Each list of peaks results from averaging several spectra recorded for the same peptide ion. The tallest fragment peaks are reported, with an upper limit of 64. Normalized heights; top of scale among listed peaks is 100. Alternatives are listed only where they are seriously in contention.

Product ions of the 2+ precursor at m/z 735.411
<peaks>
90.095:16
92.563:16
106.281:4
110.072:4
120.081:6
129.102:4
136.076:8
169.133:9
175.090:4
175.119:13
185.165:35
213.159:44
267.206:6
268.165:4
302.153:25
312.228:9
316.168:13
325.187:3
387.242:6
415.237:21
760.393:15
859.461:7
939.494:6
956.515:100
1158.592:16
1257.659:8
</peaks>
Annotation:
y1 +R: 175.12
y7: 760.39
y8 +V: 859.46
y9 +P: 956.52
y11 +CV: 1158.59
y12 +V: 1257.66
b2 +VL: 213.16
b3 +V: 312.23
b4 +C: 415.24
y9-NH3: 939.49
a2: 185.17
a4: 387.24
VCV internal: 302.15
LVC internal: 316.17
PVGA internal: 325.19
Shortlist:
1) VLVCVPVGATQVER (secure, 99%)
Calculated mass: 1468.8072 Da
Matched intensity: 79%
Organism: Escherichia coli
Residues the ladder does not order: V1-L2, G8-E13

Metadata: Sample species: Escherichia coli. Fragmentation = HCD.